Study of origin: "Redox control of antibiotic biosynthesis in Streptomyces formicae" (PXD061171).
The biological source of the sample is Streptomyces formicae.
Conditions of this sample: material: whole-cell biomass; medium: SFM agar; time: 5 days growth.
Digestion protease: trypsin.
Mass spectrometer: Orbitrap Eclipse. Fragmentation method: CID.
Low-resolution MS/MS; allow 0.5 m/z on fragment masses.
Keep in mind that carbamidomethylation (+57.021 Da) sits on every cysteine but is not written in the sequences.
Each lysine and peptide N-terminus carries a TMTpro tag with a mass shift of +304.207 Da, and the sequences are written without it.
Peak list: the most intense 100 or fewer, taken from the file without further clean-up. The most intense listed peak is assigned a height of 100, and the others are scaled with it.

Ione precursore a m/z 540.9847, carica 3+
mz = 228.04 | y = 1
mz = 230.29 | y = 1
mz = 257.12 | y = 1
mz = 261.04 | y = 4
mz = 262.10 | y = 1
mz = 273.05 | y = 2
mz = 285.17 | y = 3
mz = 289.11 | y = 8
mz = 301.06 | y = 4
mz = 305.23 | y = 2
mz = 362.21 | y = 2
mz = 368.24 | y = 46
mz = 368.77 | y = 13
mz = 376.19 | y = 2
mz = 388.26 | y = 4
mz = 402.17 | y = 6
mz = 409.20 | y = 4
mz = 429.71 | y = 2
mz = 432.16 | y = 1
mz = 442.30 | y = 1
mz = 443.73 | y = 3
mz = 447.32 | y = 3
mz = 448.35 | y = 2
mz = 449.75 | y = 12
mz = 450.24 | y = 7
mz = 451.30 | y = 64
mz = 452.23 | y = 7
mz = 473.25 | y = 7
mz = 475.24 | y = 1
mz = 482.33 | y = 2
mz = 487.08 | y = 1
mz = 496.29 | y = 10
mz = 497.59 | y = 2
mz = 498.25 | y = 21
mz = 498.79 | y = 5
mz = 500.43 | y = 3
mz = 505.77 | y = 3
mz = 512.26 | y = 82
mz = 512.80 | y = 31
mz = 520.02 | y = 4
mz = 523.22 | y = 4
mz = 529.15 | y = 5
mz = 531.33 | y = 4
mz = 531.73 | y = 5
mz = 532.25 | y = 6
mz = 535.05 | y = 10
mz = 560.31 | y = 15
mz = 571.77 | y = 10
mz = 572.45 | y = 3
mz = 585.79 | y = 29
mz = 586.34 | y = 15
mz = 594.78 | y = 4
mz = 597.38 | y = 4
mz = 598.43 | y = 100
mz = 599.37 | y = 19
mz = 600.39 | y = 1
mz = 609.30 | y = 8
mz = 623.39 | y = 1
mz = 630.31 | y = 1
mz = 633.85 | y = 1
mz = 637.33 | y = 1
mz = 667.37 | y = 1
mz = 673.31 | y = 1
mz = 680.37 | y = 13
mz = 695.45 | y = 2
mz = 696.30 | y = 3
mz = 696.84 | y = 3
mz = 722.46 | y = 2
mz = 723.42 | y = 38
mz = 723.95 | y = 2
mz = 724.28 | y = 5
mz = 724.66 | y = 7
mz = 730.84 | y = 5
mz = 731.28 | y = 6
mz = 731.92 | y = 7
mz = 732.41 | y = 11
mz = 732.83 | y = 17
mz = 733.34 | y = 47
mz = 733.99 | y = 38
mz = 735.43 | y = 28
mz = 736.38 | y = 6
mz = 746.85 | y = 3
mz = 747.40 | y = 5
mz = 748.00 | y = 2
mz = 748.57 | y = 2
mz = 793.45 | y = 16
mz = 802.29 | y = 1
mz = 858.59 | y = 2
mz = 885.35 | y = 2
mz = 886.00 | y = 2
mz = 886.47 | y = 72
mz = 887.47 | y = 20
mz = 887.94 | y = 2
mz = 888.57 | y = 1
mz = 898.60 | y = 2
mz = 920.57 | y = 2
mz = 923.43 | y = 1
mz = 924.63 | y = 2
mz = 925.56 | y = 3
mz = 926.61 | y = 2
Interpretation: AALYYHFK
Posterior probability: 0.99
Mods: only the fixed ones | Molecular formula: C67[13C]14H119N13[15N]4O17 | Theoretical neutral mass: 1619.9321 Da | Share of listed intensity explained: 56% | Precursor neutral mass: 1619.932 Da | Order not shown by the fragments: none
Matched peaks: y(3)++ = 368.24, b(1) = 376.19, b(5)++ = 443.73, b(2) = 447.32, y(4)++ = 449.75, y(1) = 451.30, y(1) iso1 = 452.23, b(6)++ = 512.26, y(5)++ = 531.33, precursor-H2O+++ = 535.05, b(3) = 560.31, b(7)++ = 585.79, y(2) = 598.43, y(2) iso1 = 599.37, b(4) = 723.42, y(3) = 735.43, y(3) iso1 = 736.38, b(5) = 886.47, b(5) iso1 = 887.47, y(4) = 898.60